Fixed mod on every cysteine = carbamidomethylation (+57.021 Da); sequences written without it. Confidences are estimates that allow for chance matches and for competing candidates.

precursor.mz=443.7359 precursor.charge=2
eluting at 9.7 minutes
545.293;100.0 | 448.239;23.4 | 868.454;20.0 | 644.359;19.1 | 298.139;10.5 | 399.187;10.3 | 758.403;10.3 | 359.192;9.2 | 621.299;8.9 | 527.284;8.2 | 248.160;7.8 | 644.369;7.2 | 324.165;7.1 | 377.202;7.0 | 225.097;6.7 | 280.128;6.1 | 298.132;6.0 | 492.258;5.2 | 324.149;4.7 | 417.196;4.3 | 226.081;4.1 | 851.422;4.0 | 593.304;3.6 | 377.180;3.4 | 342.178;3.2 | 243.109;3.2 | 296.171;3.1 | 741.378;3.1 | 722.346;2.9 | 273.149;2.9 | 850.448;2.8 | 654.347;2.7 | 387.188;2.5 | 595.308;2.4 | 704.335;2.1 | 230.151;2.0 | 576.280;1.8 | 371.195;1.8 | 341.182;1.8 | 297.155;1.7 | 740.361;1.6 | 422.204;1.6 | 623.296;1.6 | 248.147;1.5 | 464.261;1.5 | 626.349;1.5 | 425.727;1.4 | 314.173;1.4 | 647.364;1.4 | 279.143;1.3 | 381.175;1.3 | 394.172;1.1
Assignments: 248.16: y2, 377.20: y3, 448.24: y4, 545.29: y5, 273.15: y5(2+), 644.36: y6, 758.40: y7, 243.11: b2, 342.18: b3, 740.36: b7, 230.15: y2-H2O, 359.19: y3-H2O, 527.28: y5-H2O, 626.35: y6-H2O, 314.17: y6-NH3(2+), 741.38: y7-NH3, 371.20: y7-NH3(2+), 225.10: b2-H2O, 226.08: b2-NH3, 324.17: b3-H2O, 422.20: b4-NH3, 492.26: b5-H2O, 621.30: b6-H2O, 722.35: b7-H2O, 280.13: int PAE-H2O, 298.14: int PAE, 399.19: int PAET
Possible sequences:
* QNVPAETK [very high, 99%]
Theoretical neutral mass: 885.4556 Da | Precursor error: +1.9 ppm | Intensity explained: 76% | Source protein: Alanine--tRNA ligase (alaS, Q9A5C1) | Position in protein: 621-628 | Precursor neutral mass: 885.457 Da | Order taken from the database: none

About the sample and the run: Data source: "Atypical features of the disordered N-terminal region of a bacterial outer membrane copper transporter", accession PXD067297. This one is from Caulobacter vibrioides NA1000. Sample conditions: strain: NA1000; medium: PYE. Proteins were digested with trypsin. Instrument: timsTOF Pro.